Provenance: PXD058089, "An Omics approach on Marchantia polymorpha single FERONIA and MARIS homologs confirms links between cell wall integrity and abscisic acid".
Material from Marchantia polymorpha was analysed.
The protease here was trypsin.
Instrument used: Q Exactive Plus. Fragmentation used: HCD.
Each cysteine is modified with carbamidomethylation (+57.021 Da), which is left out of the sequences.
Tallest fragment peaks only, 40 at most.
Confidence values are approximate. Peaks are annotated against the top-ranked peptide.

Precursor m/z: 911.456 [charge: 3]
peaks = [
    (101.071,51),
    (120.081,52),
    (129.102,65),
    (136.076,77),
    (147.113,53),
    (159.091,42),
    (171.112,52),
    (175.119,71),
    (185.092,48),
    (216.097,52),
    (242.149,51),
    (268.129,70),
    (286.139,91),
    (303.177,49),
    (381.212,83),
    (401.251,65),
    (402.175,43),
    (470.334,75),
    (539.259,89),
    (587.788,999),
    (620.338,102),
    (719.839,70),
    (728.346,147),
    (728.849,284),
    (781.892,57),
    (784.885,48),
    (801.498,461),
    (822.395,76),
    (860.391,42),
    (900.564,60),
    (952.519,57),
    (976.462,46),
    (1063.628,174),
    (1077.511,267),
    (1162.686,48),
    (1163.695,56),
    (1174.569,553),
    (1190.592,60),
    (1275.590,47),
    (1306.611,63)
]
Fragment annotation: {"y12++": 587.788, "y12": 1174.569, "y11": 1077.511, "y6": 620.338, "y11++": 539.259, "y8": 822.395, "y1": 175.119, "SQ internal": 216.097, "b2": 171.112, "immonium Q": 101.071, "PS internal": 185.092, "immonium W": 159.091}
ID: IGISQTVGWTSVGGNTPPSASDGSLTSR (prob. 60%)
Observed mass: 2731.346 Da